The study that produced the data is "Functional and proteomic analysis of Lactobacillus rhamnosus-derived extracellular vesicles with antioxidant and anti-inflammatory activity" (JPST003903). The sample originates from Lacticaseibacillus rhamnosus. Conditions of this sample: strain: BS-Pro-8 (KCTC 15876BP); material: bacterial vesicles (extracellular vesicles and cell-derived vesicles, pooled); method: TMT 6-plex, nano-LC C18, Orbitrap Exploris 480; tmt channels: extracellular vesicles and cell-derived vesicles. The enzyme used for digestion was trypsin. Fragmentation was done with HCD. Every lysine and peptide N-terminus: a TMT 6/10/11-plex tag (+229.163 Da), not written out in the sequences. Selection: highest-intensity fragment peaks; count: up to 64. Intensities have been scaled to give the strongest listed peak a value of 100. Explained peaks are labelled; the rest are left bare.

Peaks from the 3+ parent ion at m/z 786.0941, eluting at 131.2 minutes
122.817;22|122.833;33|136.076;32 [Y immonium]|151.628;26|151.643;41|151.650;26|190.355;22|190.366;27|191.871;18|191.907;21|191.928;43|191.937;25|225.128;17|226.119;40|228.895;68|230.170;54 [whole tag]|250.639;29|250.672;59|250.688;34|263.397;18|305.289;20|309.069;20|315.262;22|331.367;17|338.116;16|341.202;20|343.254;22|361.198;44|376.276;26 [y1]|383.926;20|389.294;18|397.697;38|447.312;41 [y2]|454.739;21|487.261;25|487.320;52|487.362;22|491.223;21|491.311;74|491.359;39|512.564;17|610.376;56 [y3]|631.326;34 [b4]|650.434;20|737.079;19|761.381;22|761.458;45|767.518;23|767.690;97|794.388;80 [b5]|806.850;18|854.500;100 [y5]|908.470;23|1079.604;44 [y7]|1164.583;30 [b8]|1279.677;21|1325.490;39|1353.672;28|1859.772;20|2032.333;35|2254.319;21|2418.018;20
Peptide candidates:
1. DSAQYIEQLPQPFYAK (almost certain, 99%)
Modifications: only the fixed ones
Formula: C104[13C]8H168N22[15N]2O31
Calculated monoisotopic mass: 2355.2516 Da
Precursor error: +3.7 ppm
Matched intensity: 24%
Cleavages seen: 8 of 15
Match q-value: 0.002
Observed mass: 2355.260 Da
Stretches of unproven order: D1-Q4, I6-Q8, P10-Q11, P12-F13